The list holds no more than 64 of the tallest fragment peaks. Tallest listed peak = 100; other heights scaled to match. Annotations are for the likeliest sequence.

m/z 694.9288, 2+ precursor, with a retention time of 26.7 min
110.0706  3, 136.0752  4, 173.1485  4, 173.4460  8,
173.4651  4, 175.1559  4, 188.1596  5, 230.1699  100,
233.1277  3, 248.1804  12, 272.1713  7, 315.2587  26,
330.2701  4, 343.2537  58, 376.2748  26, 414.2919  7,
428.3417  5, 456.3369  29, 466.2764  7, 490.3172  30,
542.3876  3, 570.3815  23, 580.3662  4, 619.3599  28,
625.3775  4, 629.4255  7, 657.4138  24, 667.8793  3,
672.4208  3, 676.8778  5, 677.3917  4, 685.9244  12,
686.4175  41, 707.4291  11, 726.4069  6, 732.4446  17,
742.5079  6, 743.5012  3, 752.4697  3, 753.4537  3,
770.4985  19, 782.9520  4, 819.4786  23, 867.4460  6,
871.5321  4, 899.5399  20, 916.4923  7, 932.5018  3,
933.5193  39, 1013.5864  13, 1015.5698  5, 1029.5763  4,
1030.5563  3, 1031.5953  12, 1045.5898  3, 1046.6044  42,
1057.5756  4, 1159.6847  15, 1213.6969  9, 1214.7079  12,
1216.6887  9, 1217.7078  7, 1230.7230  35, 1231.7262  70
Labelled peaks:
ion	m/z
whole tag	230.1699
a1	315.2587
b1	343.2537
y1	376.2748
a2	428.3417
b2	456.3369
y2	490.3172
a3	542.3876
b3	570.3815
y3	619.3599
b4	657.4138
prec-H2O++	685.9244
prec-NH3++	686.4175
y4	732.4446
b5	770.4985
y5	819.4786
b6	899.5399
y6-NH3	916.4923
y6	933.5193
b7	1013.5864
y7-NH3	1029.5763
y7	1046.6044
Leading candidate: [+229.1629]-LLNSIENK[+229.1629]
Conf.: 0.99
Competing matches: none
Mods: a TMT 6/10/11-plex tag on the N-terminus and a TMT 6/10/11-plex tag on K8
Intensity explained: 64%
Observed mass: 1387.843 Da
Stretches of unproven order: none

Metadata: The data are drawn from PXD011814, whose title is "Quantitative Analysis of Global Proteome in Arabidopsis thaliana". This sample is of Arabidopsis thaliana origin. Sample details: material: seedling. Digestion enzyme: trypsin. Note that the data were acquired on Q Exactive with HCD fragmentation.